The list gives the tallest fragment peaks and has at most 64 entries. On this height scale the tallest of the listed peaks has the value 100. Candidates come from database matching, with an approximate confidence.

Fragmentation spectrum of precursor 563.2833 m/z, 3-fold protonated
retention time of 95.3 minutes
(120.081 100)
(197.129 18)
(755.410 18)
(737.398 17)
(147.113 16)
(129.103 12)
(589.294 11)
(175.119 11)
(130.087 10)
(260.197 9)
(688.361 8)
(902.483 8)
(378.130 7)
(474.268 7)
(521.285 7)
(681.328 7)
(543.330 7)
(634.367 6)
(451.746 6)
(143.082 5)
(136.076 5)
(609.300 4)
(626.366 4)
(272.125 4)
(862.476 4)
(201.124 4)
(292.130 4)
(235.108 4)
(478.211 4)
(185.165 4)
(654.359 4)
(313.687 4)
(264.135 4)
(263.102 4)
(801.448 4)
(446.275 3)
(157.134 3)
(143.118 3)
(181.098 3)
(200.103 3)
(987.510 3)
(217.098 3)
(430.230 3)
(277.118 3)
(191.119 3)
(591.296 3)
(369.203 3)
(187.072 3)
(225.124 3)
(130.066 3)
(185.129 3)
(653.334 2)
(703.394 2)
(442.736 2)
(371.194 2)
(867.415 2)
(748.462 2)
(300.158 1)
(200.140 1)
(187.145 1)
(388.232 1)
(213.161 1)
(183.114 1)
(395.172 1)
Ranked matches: {"AAEVAQMGEIVDALDR": "90%"}
Modified residues: none
Calculated monoisotopic mass: 1686.8247 Da
Intensity explained: 13%
Cleavages seen: 9 of 15
From protein: Uncharacterized protein (Pden_1882, A1B383)
Residues: 140-155
Annotated peaks: y5 = 589.294 | y1 = 175.119 | y6 = 688.361 | y4 = 474.268 | b2 = 143.082 | b3 = 272.125 | y7 = 801.448 | y9 = 987.510 | b4 = 371.194

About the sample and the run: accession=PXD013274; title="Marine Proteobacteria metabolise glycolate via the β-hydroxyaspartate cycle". The sample derives from Paracoccus denitrificans PD1222. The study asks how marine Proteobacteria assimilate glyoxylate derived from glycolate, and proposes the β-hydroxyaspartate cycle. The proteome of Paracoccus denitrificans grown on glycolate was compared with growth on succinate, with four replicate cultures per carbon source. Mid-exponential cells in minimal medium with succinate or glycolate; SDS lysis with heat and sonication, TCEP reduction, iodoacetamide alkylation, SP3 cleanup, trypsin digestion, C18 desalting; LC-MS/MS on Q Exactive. Sample conditions: strain: PD1222; material: cells; time: mid-exponential phase; extract: SDS lysate, tryptic peptides (SP3). The protease used was trypsin. Spectra were acquired on Q Exactive.